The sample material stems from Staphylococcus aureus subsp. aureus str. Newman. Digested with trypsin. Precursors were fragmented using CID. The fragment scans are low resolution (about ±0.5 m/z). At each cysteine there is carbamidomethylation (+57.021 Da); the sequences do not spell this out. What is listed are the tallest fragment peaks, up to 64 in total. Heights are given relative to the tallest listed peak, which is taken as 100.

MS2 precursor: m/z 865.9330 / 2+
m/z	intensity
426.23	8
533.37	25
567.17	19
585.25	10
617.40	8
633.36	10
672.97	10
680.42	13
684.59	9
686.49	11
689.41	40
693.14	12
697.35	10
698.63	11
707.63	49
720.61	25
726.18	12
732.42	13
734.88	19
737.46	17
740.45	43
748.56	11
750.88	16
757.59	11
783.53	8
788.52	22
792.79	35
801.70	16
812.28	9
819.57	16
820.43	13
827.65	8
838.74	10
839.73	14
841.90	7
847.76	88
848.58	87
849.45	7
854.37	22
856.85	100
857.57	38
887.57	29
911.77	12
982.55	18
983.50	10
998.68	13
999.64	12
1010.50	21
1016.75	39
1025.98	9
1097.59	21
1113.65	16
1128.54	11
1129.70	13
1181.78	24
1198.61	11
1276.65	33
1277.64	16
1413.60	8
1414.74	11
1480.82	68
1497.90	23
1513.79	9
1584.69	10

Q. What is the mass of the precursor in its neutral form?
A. 1729.851 Da [(m/z − 1.00728) × 2].

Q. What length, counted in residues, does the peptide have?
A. 15 residues.

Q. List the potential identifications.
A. QEENTIEVVRPSDSK, probability 0.99

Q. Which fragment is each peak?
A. {"p-18(2+)": 856.85, "b13-17": 1480.82, "y6": 689.41, "y9": 1016.75, "y8": 887.57, "y5": 533.37, "b13": 1497.90, "y7": 788.52, "y13(2+)": 737.46, "y10": 1129.70, "b10": 1198.61, "b6-18": 697.35, "b5-17": 585.25, "y12(2+)": 672.97}

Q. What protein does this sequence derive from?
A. Large ribosomal subunit protein uL6 (rplF, A6QJ77), residues 45 to 59.

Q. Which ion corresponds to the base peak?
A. You are looking at p-18(2+) at m/z 856.85, which corresponds to the whole peptide after loss of water.

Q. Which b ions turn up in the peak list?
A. b10 and b13.